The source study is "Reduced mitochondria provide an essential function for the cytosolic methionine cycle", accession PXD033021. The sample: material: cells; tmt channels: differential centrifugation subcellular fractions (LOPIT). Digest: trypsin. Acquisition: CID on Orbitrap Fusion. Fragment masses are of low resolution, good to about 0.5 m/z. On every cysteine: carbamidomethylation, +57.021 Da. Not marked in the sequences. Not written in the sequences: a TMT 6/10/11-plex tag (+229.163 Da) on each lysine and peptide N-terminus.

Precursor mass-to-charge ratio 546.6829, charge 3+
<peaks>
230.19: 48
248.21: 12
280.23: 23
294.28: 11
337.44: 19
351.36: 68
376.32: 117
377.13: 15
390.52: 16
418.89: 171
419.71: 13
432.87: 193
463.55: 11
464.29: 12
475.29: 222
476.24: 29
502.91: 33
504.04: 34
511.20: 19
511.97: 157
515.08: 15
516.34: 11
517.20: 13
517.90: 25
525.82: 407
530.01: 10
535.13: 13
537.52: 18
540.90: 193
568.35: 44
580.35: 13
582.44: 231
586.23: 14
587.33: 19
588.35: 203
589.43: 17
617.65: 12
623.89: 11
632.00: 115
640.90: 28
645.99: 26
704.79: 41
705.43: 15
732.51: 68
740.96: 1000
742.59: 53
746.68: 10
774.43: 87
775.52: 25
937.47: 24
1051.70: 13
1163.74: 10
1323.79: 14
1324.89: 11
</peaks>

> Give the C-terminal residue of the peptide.
K = lysine.

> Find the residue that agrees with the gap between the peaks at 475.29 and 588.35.
A residue mass of 113.08, that of leucine or isoleucine (L/I), matches the observed gap of 113.06.

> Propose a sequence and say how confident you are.
KNYWIVK (99%)

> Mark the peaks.
376.32 y1; 475.29 y2; 588.35 y3; 774.43 y4; 937.47 y5; 351.36 b2++; 432.87 b3++; 525.82 b4++; 582.44 b5++; 632.00 b6++; 540.90 precursor-H2O+++; 377.13 y1 M+1; 476.24 y2 M+1; 589.43 y3 M+1; 775.52 y4 M+1

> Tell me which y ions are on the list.
y1, y2, y3, y4 and y5.

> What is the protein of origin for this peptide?
Cysteine proteinase 3 (PAPYR_4422, A0ABQ8UKC4), residues 285 to 291.

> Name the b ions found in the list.
b2, b3, b4, b5 and b6.

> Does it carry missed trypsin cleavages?
The enzyme failed to cut after K1, giving a count of 1.